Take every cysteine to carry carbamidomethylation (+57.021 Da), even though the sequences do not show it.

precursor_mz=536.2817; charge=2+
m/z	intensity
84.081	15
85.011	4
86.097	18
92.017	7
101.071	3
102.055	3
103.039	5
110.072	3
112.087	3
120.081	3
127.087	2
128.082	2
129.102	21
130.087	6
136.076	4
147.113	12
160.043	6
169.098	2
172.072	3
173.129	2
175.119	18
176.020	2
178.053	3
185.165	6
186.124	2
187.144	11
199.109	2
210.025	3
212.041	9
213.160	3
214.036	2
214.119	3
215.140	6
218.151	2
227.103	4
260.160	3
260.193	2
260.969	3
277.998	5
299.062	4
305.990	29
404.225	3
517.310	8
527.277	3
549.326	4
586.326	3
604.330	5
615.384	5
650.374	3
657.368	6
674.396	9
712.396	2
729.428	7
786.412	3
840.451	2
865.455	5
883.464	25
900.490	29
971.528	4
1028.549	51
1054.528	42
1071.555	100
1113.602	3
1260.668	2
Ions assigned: y1 +R (175.119), y5 (674.396), y7 +PE (900.490), y8 +A (971.528), b2 +(carb)-GA (172.072), y5-NH3 (657.368), y6-NH3 (786.412), y7-NH3 (883.464), precursor-H2O^2 (527.277), precursor (1071.555), immonium L/I (86.097), immonium E (102.055), immonium R-NH3 (112.087)
Best candidate: (carb)-GAPETIRER
Conf.: 90%
Modified residues: carbamylation on the N-terminus; Formula: C43H74N16O16; Calculated monoisotopic mass: 1070.5469 Da; Bonds covered: 4 of 8; From protein: Endoplasmic reticulum transmembrane helix translocase (SPF1, P39986); Taxon: Saccharomyces cerevisiae

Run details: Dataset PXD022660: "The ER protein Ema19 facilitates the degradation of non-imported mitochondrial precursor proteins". The study's record names Chlamydomonas reinhardtii and Saccharomyces cerevisiae. Sample conditions: material: cell lysate; medium: full medium with 2% glucose; extract: GFP-Trap co-immunoprecipitation, on-bead tryptic digest. Proteins were cut into peptides with trypsin. Data acquired on Q Exactive HF. Peaks come from MaxQuant's processed lists, in which most multiply charged fragments are given as 1+.